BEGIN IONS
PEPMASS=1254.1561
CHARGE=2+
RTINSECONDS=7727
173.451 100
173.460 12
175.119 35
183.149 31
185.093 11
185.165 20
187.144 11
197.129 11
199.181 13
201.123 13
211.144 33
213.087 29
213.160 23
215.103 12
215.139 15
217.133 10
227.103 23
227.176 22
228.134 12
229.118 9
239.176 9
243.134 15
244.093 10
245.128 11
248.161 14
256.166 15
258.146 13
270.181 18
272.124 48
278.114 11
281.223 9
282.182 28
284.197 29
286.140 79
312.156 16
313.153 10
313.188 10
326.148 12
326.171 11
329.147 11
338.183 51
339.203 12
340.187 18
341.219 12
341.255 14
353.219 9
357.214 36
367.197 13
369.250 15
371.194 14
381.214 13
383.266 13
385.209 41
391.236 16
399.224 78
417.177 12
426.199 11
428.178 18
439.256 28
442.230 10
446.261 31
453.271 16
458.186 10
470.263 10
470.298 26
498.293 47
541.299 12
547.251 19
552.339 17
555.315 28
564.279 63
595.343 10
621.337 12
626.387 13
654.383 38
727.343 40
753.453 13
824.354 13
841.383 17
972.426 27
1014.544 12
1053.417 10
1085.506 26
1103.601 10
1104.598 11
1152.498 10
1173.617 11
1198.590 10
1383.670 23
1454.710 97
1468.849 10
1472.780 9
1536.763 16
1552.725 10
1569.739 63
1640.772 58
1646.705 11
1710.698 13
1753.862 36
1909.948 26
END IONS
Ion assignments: 175.119 y1 | 338.183 y2 | 564.279 y4 | 727.343 y5 | 841.383 y6 | 215.103 b2 | 272.124 b3 | 385.209 b4 | 498.293 b5 | 654.383 b7 | 753.453 b8 | 547.251 y4-NH3 | 824.354 y6-NH3 | 367.197 b4-H2O | 357.214 a4 | 470.298 a5 | 626.387 a7 | 256.166 int(VGV) | 270.181 int(LVG) | 284.197 int(GLL) | 286.140 int(DGL) | 369.250 int(LVGV) | 383.266 int(GLLV) | 399.224 int(DGLL)
Assignment: VDGLLVGVVANAQGLLM(ox)NYPEYR - near certain, 98%
PTMs: oxidation on M17; Molecular formula: C112H179N29O34S; Calculated mass: 2506.2890 Da; Explained intensity: 35%; Backbone bonds with an ion: 11 of 22; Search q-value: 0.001

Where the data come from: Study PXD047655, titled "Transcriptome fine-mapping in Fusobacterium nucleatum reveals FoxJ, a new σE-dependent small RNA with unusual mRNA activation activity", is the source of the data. Sample origin: Fusobacterium nucleatum subsp. nucleatum ATCC 23726. Experimental condition: strain: ATCC 23726; material: cells; genome: NZ_CP028109.1. Protein digestion was performed with trypsin. How were the spectra acquired? On Orbitrap Fusion, using HCD.